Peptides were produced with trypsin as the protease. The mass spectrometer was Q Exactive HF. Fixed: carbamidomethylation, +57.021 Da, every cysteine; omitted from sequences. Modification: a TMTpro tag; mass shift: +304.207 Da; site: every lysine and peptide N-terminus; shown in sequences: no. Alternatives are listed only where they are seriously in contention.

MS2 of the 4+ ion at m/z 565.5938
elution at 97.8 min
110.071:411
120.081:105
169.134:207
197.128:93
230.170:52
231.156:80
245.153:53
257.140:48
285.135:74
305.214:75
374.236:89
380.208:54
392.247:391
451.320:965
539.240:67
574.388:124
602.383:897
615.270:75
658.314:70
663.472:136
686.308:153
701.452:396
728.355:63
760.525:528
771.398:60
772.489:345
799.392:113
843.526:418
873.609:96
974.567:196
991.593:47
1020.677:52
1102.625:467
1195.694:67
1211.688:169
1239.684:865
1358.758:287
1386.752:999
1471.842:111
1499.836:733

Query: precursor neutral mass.
2258.346 Da [(m/z − 1.00728) × 4].

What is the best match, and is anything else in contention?
SPLVAAMQHFLPVLK
Confidence: secure

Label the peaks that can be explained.
imm H: 110.071
imm F: 120.081
internal PV-CO: 169.134
internal PV: 197.128
internal HF-CO: 257.140
internal HF: 285.135
whole tag: 305.214
b1: 392.247
y1: 451.320
a3: 574.388
b3: 602.383
y3: 663.472
b4: 701.452
y4: 760.525
b5: 772.489
b6: 843.526
y5: 873.609
b7: 974.567
y6: 1020.677
b8: 1102.625
a9: 1211.688
b9: 1239.684
a10: 1358.758
b10: 1386.752
a11: 1471.842
b11: 1499.836